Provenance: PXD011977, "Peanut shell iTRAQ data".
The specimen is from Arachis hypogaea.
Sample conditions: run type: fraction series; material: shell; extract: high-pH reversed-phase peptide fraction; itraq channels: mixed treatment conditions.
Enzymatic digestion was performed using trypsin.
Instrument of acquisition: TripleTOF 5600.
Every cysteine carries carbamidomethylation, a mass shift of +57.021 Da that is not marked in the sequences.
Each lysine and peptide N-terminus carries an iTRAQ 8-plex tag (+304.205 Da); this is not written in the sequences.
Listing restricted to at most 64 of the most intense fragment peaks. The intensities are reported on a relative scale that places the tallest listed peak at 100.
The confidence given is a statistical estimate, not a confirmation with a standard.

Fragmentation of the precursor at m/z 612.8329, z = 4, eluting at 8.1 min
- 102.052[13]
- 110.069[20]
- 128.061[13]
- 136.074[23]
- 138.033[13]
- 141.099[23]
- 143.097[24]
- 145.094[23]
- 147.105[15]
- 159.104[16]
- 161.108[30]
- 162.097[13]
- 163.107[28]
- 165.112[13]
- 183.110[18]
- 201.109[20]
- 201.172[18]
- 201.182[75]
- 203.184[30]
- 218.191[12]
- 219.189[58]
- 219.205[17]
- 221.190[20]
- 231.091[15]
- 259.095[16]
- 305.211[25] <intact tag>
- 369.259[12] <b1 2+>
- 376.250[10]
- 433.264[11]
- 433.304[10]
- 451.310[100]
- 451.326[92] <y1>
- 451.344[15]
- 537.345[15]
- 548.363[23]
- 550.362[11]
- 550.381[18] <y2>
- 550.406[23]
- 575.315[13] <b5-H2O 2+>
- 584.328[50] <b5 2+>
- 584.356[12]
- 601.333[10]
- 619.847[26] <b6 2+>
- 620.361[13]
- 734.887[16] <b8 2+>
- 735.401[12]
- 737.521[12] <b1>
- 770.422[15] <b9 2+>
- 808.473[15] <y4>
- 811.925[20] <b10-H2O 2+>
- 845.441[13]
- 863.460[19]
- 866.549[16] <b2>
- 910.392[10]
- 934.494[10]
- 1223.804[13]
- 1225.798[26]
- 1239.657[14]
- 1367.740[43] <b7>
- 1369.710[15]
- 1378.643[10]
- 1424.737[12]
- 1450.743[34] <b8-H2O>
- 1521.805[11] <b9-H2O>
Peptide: KEGEDAETATEEVK 99%
Mods: only the fixed ones; Elemental formula: C83[13C]21H174N25[15N]3O38; Mass error: -5.5 ppm; Cleavages seen: 10 of 13; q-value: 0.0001; Precursor neutral mass: 2447.302 Da